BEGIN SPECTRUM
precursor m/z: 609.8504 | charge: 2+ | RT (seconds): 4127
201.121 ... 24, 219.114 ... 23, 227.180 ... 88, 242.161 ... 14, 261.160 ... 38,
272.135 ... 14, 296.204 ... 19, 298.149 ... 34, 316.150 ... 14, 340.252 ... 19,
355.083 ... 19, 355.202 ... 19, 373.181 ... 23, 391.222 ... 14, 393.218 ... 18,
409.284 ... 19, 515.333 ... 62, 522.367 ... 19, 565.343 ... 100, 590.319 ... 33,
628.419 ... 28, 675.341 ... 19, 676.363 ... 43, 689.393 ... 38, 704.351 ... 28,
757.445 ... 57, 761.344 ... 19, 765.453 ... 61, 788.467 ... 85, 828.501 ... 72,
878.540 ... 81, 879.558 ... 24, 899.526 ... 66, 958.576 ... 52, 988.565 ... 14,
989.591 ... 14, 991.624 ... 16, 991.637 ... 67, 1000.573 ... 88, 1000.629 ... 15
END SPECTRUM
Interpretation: AFTAAELLLNR
Match confidence: 90%
Runners-up: none
Mods: none | Formula: C55H91N15O16 | Calculated monoisotopic mass: 1217.6768 Da | Mass error: +7.7 ppm | Intensity explained: 34% | Neutral mass: 1217.686 Da | Stretches of unproven order: A1-F2, L8-R11
Annotated peaks:
y9: 1000.57
y7: 828.50
y8: 899.53
y4: 515.33
y6: 757.45
a7: 676.36
y5: 628.42
b7: 704.35
b2: 219.11
b4-H2O: 373.18
y2-NH3: 272.14

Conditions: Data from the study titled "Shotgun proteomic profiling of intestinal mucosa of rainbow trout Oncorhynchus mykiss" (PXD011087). The biological material was derived from Oncorhynchus mykiss. Sample details: material: posterior intestinal mucosa; treatment: mock exposure (sterile tryptic soya broth); time: 3 days post exposure; extract: FASP tryptic digest. The peptides result from digestion with trypsin. What were the spectra measured on? TripleTOF 5600.